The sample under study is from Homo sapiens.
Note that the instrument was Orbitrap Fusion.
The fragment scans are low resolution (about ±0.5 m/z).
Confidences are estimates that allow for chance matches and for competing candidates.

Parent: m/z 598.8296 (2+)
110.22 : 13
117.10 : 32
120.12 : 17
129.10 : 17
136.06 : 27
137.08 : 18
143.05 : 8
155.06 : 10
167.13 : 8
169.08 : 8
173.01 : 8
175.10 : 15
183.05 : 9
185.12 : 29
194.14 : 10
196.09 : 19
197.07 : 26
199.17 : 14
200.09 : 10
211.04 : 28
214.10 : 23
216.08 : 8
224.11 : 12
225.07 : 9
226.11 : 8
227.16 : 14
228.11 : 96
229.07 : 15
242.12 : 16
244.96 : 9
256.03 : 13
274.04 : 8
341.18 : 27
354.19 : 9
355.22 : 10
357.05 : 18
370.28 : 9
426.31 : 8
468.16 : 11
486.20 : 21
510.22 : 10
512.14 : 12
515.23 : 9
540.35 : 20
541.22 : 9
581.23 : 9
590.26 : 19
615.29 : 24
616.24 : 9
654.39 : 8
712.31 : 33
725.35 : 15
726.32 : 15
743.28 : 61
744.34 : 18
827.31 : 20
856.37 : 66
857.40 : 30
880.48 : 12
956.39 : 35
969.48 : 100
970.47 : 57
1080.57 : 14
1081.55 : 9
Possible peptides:
1. VQLLQEETAR[Label:13C(6)15N(4)]	high, 99%
Modified residues: a heavy SILAC label on R10; Share of listed intensity explained: 51%; Bonds covered: 8 of 9; From protein: Progesterone-induced-blocking factor 1 (PIBF1, Q8WXW3); Organism: Homo sapiens; Neutral mass: 1195.645 Da
Peaks accounted for:
110.22 : 13 (?)
117.10 : 32 (?)
120.12 : 17 (?)
129.10 : 17 (?)
136.06 : 27 (?)
137.08 : 18 (?)
143.05 : 8 (?)
155.06 : 10 (?)
167.13 : 8 (y(1)-18)
169.08 : 8 (?)
173.01 : 8 (?)
175.10 : 15 (?)
183.05 : 9 (?)
185.12 : 29 (y(1))
194.14 : 10 (?)
196.09 : 19 (?)
197.07 : 26 (?)
199.17 : 14 (?)
200.09 : 10 (?)
211.04 : 28 (b(2)-17)
214.10 : 23 (?)
216.08 : 8 (?)
224.11 : 12 (?)
225.07 : 9 (?)
226.11 : 8 (?)
227.16 : 14 (?)
228.11 : 96 (b(2))
229.07 : 15 (?)
242.12 : 16 (?)
244.96 : 9 (?)
256.03 : 13 (y(2))
274.04 : 8 (?)
341.18 : 27 (b(3))
354.19 : 9 (?)
355.22 : 10 (?)
357.05 : 18 (y(3))
370.28 : 9 (?)
426.31 : 8 (a(4))
468.16 : 11 (y(4)-18)
486.20 : 21 (y(4))
510.22 : 10 (?)
512.14 : 12 (?)
515.23 : 9 (?)
540.35 : 20 (?)
541.22 : 9 (?)
581.23 : 9 (?)
590.26 : 19 (?)
615.29 : 24 (y(5))
616.24 : 9 (y(5) M+1)
654.39 : 8 (?)
712.31 : 33 (?)
725.35 : 15 (y(6)-18)
726.32 : 15 (y(6)-17)
743.28 : 61 (y(6))
744.34 : 18 (y(6) M+1)
827.31 : 20 (?)
856.37 : 66 (y(7))
857.40 : 30 (y(7) M+1)
880.48 : 12 (?)
956.39 : 35 (?)
969.48 : 100 (y(8))
970.47 : 57 (y(8) M+1)
1080.57 : 14 (?)
1081.55 : 9 (?)